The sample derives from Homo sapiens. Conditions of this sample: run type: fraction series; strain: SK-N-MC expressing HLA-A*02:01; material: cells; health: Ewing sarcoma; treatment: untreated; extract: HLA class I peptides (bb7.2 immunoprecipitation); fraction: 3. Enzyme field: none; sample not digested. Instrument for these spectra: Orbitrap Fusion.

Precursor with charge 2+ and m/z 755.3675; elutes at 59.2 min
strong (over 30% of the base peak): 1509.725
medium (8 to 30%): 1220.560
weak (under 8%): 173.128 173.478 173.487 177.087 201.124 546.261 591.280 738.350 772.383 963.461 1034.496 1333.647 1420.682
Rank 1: SLM(+15.99)KDFPGAAGEISA
ID confidence: near certain
PTMs: oxidation on M3 | Monoisotopic mass: 1508.7181 Da | Precursor mass error: +1.6 ppm | Matched intensity: 98% | From protein: Band 4.1-like protein 2 (EPB41L2, O43491) | Position in protein: 562-576 | Neutral mass: 1508.720 Da
Labelled peaks:
177.09 y2
772.38 y9
201.12 b2
591.28 b5
738.35 b6
963.46 b9
1034.50 b10
546.26 b11++
1220.56 b12
1333.65 b13
1420.68 b14
173.13 a2
1509.73 precursor